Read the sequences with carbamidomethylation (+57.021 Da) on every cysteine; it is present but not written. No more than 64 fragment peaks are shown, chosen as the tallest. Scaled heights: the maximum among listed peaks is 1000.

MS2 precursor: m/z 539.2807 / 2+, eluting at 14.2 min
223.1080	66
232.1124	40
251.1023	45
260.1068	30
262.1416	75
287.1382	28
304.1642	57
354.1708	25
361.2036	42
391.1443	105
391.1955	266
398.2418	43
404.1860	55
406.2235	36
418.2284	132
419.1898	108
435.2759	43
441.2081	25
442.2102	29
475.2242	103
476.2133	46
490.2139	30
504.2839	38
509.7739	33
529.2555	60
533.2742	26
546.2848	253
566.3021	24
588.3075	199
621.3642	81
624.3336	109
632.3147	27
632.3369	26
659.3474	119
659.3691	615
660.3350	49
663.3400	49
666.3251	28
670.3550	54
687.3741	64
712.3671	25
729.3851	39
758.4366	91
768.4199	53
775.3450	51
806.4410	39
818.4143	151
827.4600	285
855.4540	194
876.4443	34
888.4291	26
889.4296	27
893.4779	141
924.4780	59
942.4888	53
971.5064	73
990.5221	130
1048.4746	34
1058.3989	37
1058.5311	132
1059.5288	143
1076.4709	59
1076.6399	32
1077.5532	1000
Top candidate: SYS(-18.01)VLQGVDK
Conf.: probable
Competing matches: none found
Mods: dehydration on S3 | Formula: C48H76N12O16 | Mass error: -3.1 ppm | Bonds covered: 8 of 9 | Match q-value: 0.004 | From protein: NADH-quinone oxidoreductase subunit B (nuoB, B2UPT6) | Observed mass: 1076.547 Da | Order taken from the database: D9-K10
Interpreted peaks: [(262.14, "y2"), (361.20, "y3"), (418.23, "y4"), (546.28, "y5"), (659.37, "y6"), (758.44, "y7"), (827.46, "y8"), (990.52, "y9"), (251.10, "b2"), (419.19, "b4"), (660.34, "b6"), (529.26, "y5-NH3"), (223.11, "a2"), (391.20, "a4"), (632.34, "a6"), (1077.55, "p"), (398.24, "internal VLQG")]

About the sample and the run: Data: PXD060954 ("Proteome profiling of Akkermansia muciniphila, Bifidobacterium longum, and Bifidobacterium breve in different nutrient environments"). Sample organism: Akkermansia muciniphila ATCC BAA-835. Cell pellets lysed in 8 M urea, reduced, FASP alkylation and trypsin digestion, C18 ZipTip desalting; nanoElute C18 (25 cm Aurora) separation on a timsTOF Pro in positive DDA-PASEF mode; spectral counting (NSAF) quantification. Sample details: strain: ATCC BAA-835; treatment: monoculture; medium: BHI base medium; material: cell pellet; time: 24 h. The protein sample was treated with trypsin for digestion. Measurements were performed with timsTOF Pro as the instrument.